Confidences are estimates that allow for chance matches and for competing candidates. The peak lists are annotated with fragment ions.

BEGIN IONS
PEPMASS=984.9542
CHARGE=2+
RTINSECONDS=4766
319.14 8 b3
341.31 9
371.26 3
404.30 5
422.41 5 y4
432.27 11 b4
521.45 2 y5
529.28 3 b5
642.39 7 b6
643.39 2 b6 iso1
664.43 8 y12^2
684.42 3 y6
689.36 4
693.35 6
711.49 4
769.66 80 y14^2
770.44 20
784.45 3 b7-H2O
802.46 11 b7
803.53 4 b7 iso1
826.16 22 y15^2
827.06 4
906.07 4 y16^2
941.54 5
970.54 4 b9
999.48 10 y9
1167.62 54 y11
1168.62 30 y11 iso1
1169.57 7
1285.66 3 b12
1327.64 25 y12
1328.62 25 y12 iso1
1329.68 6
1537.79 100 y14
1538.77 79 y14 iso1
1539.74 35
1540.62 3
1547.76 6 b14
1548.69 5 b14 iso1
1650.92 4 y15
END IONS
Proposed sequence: TGC[Carbamidomethyl]IPIC[Carbamidomethyl]PAGEEYVSTSK, 99%
Chemical formula: C83H133N21O30S2
Precursor mass error: -1.5 ppm
Matched intensity: 82%
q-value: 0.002
Measured neutral mass: 1967.894 Da
Peptide ends: one end was not made by the enzyme
Order taken from the database: T1-G2, P8-A9, G10-E12, S15-K18

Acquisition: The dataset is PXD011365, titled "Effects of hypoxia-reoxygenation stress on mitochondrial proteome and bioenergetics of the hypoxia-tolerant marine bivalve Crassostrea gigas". Sample from Magallana gigas. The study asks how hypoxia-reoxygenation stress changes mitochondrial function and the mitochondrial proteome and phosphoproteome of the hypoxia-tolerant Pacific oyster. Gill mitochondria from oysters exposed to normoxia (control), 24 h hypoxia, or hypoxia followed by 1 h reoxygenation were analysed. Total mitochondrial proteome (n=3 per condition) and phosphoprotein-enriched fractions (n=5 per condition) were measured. The sample: material: gill mitochondria; extract: phosphoprotein-enriched mitochondrial proteins. Protein cleavage by trypsin. The technique used to fragment the peptides was CID. MS2 resolution: low (0.5 m/z tolerance).